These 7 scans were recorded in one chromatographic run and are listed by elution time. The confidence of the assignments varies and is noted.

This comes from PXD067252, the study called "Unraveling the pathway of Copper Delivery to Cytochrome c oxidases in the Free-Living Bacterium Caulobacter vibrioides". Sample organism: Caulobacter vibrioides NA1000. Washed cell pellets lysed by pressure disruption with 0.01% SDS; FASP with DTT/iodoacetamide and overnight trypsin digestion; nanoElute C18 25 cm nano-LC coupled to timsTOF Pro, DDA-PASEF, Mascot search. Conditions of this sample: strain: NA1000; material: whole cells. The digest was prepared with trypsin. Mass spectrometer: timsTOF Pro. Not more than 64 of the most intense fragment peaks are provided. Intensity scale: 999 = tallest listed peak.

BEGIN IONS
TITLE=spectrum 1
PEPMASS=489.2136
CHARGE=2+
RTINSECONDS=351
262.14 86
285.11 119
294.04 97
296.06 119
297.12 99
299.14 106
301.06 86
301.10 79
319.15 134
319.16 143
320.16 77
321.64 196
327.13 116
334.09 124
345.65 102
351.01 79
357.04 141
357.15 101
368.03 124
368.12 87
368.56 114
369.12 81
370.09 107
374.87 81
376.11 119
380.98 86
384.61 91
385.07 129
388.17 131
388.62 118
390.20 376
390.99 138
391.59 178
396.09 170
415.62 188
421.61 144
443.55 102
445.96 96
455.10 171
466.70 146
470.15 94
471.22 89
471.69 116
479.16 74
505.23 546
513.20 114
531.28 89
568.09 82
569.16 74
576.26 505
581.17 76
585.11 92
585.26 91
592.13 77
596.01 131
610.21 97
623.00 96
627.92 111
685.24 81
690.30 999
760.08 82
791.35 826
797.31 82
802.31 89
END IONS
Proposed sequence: GETNADAGDK
How sure: 99%
Runners-up: none in contention
Modified residues: none
Explained intensity: 37%
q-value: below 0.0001
Observed mass: 976.413 Da
Peak assignments:
ion	m/z
y2	262.14
y3	319.16
y4	390.20
y5	505.23
y6	576.26
y7	690.30
y7++	345.65
y8	791.35

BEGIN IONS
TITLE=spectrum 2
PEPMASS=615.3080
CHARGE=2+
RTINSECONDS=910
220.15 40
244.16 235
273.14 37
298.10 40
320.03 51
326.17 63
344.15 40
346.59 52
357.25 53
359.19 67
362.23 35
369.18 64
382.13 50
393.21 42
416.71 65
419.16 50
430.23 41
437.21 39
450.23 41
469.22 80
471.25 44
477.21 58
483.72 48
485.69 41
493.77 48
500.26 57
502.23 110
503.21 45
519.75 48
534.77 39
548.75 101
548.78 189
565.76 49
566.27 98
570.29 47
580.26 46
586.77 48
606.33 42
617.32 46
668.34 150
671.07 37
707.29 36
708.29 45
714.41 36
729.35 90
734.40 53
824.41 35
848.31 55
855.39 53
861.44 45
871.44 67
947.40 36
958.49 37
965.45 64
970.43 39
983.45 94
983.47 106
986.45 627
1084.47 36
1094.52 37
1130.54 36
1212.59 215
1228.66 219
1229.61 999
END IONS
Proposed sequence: RDTEINAADPK
How sure: 99%
Runners-up: none in contention
Modified residues: none
Explained intensity: 40%
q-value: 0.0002
Observed mass: 1228.601 Da
Peak assignments:
ion	m/z
y2	244.16
y3	359.19
y4	430.23
y9	958.49
b4	502.23
b6	729.35
b8	871.44
b9	986.45
precursor	1229.61

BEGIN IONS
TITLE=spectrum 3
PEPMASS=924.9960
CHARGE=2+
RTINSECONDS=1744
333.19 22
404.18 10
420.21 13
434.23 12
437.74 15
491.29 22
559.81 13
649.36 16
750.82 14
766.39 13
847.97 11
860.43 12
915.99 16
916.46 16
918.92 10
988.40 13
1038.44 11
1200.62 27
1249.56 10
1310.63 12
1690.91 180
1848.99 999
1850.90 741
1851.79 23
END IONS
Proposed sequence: ASPPPAKPASAPTEITWK
How sure: 60%
Runners-up: something unlisted (40%)
Observed mass: 1847.977 Da
Peak assignments:
ion	m/z
y2	333.19
y3	434.23
y11	1200.62
y16	1690.91
b7	649.36
precursor-H2O++	915.99
precursor	1848.99

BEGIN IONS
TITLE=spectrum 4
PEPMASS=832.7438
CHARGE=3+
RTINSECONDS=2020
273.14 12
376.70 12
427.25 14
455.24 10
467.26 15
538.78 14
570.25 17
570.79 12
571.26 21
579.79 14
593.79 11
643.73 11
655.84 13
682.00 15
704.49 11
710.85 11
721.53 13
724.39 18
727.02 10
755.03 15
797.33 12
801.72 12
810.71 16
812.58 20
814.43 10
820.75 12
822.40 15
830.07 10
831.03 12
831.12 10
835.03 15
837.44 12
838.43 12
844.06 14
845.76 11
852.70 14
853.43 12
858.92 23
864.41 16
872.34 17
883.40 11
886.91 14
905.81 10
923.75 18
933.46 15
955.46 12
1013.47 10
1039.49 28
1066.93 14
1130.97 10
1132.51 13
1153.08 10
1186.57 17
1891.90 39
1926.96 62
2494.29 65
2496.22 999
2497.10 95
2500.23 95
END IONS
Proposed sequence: FAVHDPLPAQPHFADEGAANHVR
How sure: 90%
Runners-up: none in contention
Modified residues: none
Explained intensity: 62%
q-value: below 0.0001
Observed mass: 2495.210 Da
Peak assignments:
ion	m/z
y7	724.39
y8	853.43
y10	1039.49
y11	1186.57
y11++	593.79
y13++	710.85
y16++	858.92
y18	1926.96
y20+++	727.02
b4	455.24
b10++	538.78
b12++	655.84
b15++	822.40
b16++	886.91
y18-NH3++	955.46
a4	427.25
precursor	2496.22

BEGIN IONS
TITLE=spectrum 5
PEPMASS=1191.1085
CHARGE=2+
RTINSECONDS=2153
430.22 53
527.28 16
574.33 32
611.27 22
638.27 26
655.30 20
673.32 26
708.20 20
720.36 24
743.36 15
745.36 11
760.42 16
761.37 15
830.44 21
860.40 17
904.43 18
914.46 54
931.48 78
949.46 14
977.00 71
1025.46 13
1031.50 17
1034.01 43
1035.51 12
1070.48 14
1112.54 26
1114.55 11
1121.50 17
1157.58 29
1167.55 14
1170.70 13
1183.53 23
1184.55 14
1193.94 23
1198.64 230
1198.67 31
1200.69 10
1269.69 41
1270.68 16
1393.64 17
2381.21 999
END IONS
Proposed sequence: TTINPYASTYAPGLTAGQTVAQR
How sure: 90%
Runners-up: none in contention
Modified residues: none
Explained intensity: 28%
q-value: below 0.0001
Observed mass: 2380.202 Da
Peak assignments:
ion	m/z
y5	574.33
y8	830.44
y9	931.48
y12	1198.64
y13	1269.69
b4	430.22
b5	527.28
b7	761.37
b9	949.46
b10	1112.54
y9-NH3	914.46
b6-NH3	673.32
b7-H2O	743.36

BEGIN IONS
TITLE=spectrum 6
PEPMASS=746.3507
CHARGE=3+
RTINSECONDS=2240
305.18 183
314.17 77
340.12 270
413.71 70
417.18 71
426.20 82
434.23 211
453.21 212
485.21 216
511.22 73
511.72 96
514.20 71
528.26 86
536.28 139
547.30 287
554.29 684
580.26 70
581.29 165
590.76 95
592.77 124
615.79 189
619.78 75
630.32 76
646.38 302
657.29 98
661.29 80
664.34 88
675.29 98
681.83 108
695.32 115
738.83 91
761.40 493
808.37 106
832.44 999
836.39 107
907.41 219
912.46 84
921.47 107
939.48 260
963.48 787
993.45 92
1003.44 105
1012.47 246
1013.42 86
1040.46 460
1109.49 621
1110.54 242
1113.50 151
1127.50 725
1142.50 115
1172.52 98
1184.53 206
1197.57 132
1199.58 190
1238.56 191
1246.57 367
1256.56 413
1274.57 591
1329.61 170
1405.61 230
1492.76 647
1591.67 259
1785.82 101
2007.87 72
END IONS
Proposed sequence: SDHIKDGTDASFMADVIEASK
How sure: 99%
Runners-up: none in contention
Modified residues: none
Explained intensity: 62%
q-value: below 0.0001
Observed mass: 2236.030 Da
Peak assignments:
ion	m/z
y3	305.18
y4	434.23
y5	547.30
y6	646.38
y7	761.40
y8	832.44
y9	963.48
y10	1110.54
y11	1197.57
b3	340.12
b4	453.21
b9++	485.21
b10	1040.46
b11	1127.50
b12	1274.57
b13	1405.61
b14++	738.83
b15	1591.67
b8-H2O	836.39
b10-H2O++	511.72
b11-H2O	1109.49
b12-H2O	1256.56
b17-H2O	1785.82
b19-H2O++	993.45
a10	1012.47
a12	1246.57
internal IEA	314.17

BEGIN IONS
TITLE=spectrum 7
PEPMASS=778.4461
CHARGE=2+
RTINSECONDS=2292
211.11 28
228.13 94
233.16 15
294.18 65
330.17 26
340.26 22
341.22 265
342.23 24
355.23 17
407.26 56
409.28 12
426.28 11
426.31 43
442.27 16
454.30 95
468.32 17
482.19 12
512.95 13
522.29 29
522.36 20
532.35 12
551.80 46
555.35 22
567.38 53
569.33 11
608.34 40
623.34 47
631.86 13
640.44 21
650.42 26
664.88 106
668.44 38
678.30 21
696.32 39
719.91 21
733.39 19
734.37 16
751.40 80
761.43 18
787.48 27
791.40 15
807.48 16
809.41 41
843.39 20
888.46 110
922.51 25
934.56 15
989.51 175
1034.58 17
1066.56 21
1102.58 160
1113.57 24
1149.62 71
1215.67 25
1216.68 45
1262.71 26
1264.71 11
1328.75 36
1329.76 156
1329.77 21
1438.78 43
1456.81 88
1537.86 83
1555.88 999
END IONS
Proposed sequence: VQLLLTHQTDLFK
How sure: 99%
Runners-up: none in contention
Modified residues: none
Explained intensity: 81%
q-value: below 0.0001
Observed mass: 1554.878 Da
Peak assignments:
ion	m/z
y2	294.18
y3	407.26
y4	522.29
y5	623.34
y6	751.40
y7	888.46
y8	989.51
y9	1102.58
y9++	551.80
y10	1215.67
y10++	608.34
y11	1328.75
y11++	664.88
y12	1456.81
b2	228.13
b3	341.22
b4	454.30
b5	567.38
b6	668.44
b9	1034.58
b10	1149.62
b11	1262.71
b11++	631.86
y6-H2O	733.39
y6-NH3	734.37
y12-H2O	1438.78
y12-H2O++	719.91
b2-NH3	211.11
b6-H2O	650.42
b7-H2O	787.48
a4	426.31
a6	640.44
precursor	1555.88
internal TDL	330.17
internal LLL	340.26
internal QLL	355.23
internal QLLL	468.32